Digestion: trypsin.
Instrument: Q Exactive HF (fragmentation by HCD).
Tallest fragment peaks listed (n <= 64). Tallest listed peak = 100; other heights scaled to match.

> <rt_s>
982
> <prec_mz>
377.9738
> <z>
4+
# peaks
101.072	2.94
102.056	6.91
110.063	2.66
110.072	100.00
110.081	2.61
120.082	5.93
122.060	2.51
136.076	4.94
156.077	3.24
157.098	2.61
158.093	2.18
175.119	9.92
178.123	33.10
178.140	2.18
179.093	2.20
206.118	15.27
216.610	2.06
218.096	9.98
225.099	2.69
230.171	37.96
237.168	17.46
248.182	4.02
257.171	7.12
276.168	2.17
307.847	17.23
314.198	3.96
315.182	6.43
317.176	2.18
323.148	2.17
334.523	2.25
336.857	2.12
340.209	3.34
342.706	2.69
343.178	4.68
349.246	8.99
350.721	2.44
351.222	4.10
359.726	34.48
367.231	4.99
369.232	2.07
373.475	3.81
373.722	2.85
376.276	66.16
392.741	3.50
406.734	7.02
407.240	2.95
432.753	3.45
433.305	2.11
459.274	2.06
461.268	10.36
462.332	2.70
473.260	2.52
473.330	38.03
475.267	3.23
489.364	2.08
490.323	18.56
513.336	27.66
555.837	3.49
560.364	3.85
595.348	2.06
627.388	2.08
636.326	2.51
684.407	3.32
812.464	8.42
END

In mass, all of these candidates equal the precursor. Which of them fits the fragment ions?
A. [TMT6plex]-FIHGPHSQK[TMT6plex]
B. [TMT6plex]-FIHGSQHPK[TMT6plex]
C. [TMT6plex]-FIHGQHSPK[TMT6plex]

Which one? C, [TMT6plex]-FIHGQHSPK[TMT6plex]. Matched ions (b and y): 6 for A, 8 for B and 13 for C.

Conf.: almost certain, 99%
Matched peaks:
mz,ion
101.072,imm(Q)
110.072,imm(H)
120.082,imm(F)
225.099,int(HS)
230.171,intact tag
237.168,y2²⁺
314.198,b3²⁺
317.176,b6³⁺
323.148,int(HGQ)
340.209,y4-H2O²⁺
342.706,b4²⁺
349.246,a1
373.475,precursor-H2O⁴⁺
373.722,precursor-NH3⁴⁺
376.276,y1
406.734,b5²⁺
432.753,y6-H2O²⁺
462.332,a2
473.330,y2
475.267,b6²⁺
490.323,b2
560.364,y3
627.388,b3
684.407,b4
812.464,b5